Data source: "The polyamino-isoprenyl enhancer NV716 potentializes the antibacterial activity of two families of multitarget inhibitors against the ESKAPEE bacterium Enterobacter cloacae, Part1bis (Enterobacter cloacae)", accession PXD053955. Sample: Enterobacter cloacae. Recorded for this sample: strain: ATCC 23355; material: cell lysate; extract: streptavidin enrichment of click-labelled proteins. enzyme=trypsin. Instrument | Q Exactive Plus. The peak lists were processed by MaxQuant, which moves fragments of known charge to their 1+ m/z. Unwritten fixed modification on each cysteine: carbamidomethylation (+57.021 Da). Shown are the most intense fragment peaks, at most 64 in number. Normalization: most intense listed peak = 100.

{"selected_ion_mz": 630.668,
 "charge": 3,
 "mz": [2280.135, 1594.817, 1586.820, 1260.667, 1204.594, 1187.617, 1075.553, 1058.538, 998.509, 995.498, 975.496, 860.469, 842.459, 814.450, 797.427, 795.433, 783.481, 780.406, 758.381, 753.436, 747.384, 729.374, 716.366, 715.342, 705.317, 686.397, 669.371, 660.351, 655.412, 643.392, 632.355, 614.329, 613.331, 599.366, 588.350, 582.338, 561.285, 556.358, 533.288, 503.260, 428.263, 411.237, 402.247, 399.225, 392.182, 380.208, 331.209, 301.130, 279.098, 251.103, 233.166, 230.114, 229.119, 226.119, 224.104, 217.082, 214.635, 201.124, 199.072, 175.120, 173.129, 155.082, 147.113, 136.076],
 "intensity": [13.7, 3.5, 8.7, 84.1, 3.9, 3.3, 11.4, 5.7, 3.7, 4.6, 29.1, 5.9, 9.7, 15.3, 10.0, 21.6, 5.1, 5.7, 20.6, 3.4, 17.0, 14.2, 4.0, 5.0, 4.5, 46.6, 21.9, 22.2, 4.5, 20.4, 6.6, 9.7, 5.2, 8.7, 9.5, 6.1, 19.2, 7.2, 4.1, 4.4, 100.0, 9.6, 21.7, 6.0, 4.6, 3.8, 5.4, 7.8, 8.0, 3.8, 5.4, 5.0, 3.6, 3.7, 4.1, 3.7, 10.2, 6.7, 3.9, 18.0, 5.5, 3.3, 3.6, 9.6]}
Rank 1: FLHYVSLDTQSK(carb)PGVR
Posterior probability: 0.90
PTMs: carbamylation on K12 | Elemental formula: C85H132N24O25 | Backbone bonds with an ion: 11 of 15 | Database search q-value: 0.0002 | From protein: Peptidase T (pepT, A0A7H8UJ51) | Protein positions: 8-23 | Precursor neutral mass: 1888.982 Da
Peaks accounted for: 136.076 immonium Y, 155.082 internal PG, 173.129 internal SL-CO, 175.120 y1, 199.072 internal DT-H2O, 201.124 internal SL, 214.635 y4^2, 217.082 internal DT, 229.119 internal LD, 230.114 internal TQ, 233.166 a2, 301.130 internal HY, 331.209 y3, 380.208 b3-H2O, 411.237 y4-NH3, 428.263 y4, 533.288 a4, 561.285 b4, 582.338 y5-NH3, 599.366 y5, 632.355 a5, 660.351 b5, 669.371 y6-NH3, 686.397 y6, 729.374 b6-H2O, 747.384 b6, 797.427 y7-NH3, 814.450 y7, 842.459 b7-H2O, 860.469 b7, 975.496 b8, 1058.538 b9-H2O, 1204.594 b10